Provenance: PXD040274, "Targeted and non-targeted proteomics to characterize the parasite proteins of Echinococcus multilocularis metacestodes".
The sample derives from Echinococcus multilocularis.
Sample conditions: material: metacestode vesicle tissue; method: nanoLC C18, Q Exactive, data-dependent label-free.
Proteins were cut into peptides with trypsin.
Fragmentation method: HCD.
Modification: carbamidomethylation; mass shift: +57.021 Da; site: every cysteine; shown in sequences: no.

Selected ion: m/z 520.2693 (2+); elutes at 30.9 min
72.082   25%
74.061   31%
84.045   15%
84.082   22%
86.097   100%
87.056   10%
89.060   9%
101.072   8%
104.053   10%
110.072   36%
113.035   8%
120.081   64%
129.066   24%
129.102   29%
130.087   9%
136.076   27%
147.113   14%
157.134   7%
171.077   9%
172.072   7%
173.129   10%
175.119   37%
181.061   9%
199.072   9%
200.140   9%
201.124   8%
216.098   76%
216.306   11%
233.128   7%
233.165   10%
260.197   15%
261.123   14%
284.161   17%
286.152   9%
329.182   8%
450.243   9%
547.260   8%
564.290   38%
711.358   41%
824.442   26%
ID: TNLFNFQR (confident)
Modified residues: none
Elemental formula: C47H70N14O13
Protein match: Fbxl20 (EmuJ_000867700, A0A068YCQ4)
Precursor neutral mass: 1038.524 Da
Order not shown by the fragments: T1-N2, F6-Q7
Interpreted peaks:
| m/z | ion |
|---|---|
| 74.061 | a1 |
| 84.045 | imm. Q-NH3 |
| 86.097 | imm. L/I |
| 87.056 | imm. N |
| 101.072 | imm. Q |
| 120.081 | imm. F |
| 175.119 | y1 |
| 199.072 | b2-NH3 |
| 216.098 | b2 |
| 286.152 | y2-NH3 |
| 329.182 | b3 |
| 450.243 | y3 |
| 547.260 | y4-NH3 |
| 564.290 | y4 |
| 711.358 | y5 |
| 824.442 | y6 |